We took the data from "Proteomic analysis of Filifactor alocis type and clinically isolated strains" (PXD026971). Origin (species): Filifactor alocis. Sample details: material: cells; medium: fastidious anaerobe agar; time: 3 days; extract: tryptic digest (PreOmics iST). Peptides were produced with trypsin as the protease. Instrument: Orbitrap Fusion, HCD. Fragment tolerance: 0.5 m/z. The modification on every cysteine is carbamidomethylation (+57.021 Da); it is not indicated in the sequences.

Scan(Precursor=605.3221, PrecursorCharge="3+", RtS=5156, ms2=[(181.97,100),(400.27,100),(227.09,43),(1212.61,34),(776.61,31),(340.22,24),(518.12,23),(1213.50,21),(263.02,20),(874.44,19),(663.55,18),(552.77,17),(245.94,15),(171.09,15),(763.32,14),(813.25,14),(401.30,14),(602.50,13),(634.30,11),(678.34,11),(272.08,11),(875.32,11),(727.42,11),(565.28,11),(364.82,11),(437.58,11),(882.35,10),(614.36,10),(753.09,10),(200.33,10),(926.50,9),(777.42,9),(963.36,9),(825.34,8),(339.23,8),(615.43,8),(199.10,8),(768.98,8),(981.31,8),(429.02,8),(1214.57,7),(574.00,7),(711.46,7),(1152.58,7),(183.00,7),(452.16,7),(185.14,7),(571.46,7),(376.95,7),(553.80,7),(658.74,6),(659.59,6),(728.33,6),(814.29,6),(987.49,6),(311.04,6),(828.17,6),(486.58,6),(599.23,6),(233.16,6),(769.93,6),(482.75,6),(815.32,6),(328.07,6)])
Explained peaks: 400.27 [y3]; 614.36 [y5]; 727.42 [y6]; 874.44 [y7]; 987.49 [y8]; 1212.61 [y11]; 663.55 [y12++]; 776.61 [y14++]; 518.12 [y14+++]; 263.02 [b2]; 825.34 [b15-H2O++]; 599.23 [precursor-H2O+++]; 401.30 [y3 M+1]; 875.32 [y7 M+1]; 1213.50 [y11 M+1]
Candidate: DM[Oxidation]PELPGAIFIVDPRK
How sure: 99%
Mods: oxidation on M2
Formula: C82H132N20O24S
Bond coverage: 8 of 15
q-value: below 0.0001
Source protein: Small ribosomal subunit protein uS2 (rpsB, D6GRX9)
Residues whose order the peaks leave open: D1-M2, P3-E4, P6-A8, V12-D13, P14-K16